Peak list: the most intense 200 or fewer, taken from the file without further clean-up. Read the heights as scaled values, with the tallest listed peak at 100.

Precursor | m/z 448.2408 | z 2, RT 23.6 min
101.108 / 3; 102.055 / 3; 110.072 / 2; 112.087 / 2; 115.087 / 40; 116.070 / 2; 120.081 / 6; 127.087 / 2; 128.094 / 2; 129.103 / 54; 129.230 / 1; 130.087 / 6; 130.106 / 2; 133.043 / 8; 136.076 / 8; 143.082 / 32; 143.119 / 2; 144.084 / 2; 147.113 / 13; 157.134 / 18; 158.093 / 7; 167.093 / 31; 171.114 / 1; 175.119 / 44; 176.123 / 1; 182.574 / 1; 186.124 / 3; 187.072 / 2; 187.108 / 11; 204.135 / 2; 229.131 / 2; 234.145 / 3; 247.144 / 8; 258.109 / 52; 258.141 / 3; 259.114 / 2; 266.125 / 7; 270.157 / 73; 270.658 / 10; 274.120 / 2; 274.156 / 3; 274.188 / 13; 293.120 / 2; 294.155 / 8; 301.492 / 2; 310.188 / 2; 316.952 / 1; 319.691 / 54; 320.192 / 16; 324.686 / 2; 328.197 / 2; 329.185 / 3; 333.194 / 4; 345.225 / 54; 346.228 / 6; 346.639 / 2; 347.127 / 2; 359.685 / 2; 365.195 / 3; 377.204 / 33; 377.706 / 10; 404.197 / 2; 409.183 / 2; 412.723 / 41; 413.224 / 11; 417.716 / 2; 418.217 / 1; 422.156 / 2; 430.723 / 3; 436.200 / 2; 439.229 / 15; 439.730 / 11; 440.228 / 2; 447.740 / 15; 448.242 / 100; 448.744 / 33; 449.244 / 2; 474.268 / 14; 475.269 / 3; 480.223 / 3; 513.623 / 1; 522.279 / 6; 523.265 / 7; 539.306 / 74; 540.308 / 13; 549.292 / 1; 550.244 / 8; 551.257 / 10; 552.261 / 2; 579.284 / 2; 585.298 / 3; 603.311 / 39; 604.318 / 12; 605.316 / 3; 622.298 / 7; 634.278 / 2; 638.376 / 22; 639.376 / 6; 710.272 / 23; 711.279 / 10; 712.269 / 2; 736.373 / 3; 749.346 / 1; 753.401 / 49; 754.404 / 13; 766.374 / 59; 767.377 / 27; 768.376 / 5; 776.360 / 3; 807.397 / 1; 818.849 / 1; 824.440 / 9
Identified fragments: 110.07 [imm H]; 112.09 [imm R-NH3]; 115.09 [a2]; 143.08 [b2]; 143.12 [internal AV-CO]; 144.08 [b2 13C]; 158.09 [y1-NH3]; 171.11 [internal AV]; 175.12 [y1]; 176.12 [y1 13C]; 187.07 [internal AD]; 258.11 [b3]; 259.11 [b3 13C]; 266.13 [internal H(cam)A]; 270.16 [y4++]; 270.66 [y4++ 13C]; 274.19 [y2]; 294.16 [internal VH(cam)]; 319.69 [y5++]; 320.19 [y5++ 13C]; 328.20 [y3-NH3]; 345.23 [y3]; 346.23 [y3 13C]; 365.20 [internal VH(cam)A]; 377.20 [y6++]; 377.71 [y6++ 13C]; 409.18 [internal DVH(cam)]; 412.72 [y7++]; 413.22 [y7++ 13C]; 448.24 [prec++]; 448.74 [prec++ 13C]; 449.24 [prec++ 13C2]; 480.22 [internal ADVH(cam)]; 522.28 [y4-NH3]; 523.27 [a5]; 539.31 [y4]; 540.31 [y4 13C]; 551.26 [b5]; 552.26 [b5 13C]; 622.30 [b6]; 638.38 [y5]; 639.38 [y5 13C]; 736.37 [y6-NH3]; 753.40 [y6]; 754.40 [y6 13C]; 824.44 [y7]
What it could be:
#1 AADVH(cam)AVR (confidence 90%)
Modifications: carbamidomethylation on H5 | Calculated monoisotopic mass: 894.4672 Da | Error: -0.1 ppm | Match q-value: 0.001 | Neutral mass: 894.467 Da | Residues whose order the peaks leave open: none

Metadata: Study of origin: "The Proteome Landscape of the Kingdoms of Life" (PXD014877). Conditions of this sample: organism: Gallus gallus; fraction: high-pH fraction 7. Digestion was done with trypsin. The instrument was Q Exactive, and the fragmentation method was HCD.